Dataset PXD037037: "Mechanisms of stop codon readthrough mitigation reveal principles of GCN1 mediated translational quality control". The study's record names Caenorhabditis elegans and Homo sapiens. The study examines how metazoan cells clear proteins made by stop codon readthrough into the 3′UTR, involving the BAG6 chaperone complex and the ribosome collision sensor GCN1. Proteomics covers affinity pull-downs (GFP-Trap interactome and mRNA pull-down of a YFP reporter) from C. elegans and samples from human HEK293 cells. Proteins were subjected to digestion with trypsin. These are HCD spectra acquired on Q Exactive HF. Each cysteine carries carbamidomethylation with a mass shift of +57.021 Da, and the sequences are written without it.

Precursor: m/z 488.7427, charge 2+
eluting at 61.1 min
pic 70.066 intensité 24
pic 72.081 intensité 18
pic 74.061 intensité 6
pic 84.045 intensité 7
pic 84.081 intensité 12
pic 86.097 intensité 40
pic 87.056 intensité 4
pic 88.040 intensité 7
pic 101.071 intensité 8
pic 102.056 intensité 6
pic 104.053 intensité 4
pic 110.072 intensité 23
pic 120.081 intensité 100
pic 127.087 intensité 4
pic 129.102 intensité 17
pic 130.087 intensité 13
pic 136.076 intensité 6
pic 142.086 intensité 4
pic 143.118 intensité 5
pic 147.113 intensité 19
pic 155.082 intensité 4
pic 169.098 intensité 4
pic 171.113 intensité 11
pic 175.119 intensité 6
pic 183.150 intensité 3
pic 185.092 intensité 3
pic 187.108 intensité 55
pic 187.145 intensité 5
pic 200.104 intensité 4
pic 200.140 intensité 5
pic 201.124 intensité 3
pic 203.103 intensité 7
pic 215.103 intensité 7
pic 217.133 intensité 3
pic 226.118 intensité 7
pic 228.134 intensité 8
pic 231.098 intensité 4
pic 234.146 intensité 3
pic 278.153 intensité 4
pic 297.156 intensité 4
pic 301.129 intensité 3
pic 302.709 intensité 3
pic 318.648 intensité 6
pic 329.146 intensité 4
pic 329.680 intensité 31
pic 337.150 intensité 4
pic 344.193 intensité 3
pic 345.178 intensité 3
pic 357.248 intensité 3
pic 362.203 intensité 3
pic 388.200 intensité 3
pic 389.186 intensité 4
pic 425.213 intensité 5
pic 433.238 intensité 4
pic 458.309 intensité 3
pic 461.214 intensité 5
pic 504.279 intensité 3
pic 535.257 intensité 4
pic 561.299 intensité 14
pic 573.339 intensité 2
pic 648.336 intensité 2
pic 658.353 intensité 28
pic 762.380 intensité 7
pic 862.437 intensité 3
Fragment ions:
y1	147.11
y2	278.15
y4	535.26
y5	648.34
y6	762.38
b2	215.10
b3	329.15
y1-H2O	129.10
y1-NH3	130.09
y3-H2O	388.20
y3-NH3	389.19
a1	88.04
a2	187.11
immonium V	72.08
immonium E-H2O	84.05
immonium K-NH3	84.08
immonium L/I	86.10
immonium N	87.06
immonium Q	101.07
immonium E	102.06
immonium M	104.05
Hits:
  DVNLEQMK	confident, 98%
Mods: none
Molecular formula: C40H69N11O15S
Calculated monoisotopic mass: 975.4695 Da
Precursor error: +1.3 ppm
Intensity explained: 39%
Cleavages seen: 5 of 7
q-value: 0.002
Protein match: ATPase family AAA domain-containing protein 3 (atad-3, Q20748)
Measured neutral mass: 975.471 Da
Probable second peptide in the scan: LGFPGAAQSK [z=2] - b2 171.11, y2 234.15, y3 362.20, y4 433.24, y5 504.28, y6 561.30, y7 658.35, y9 862.44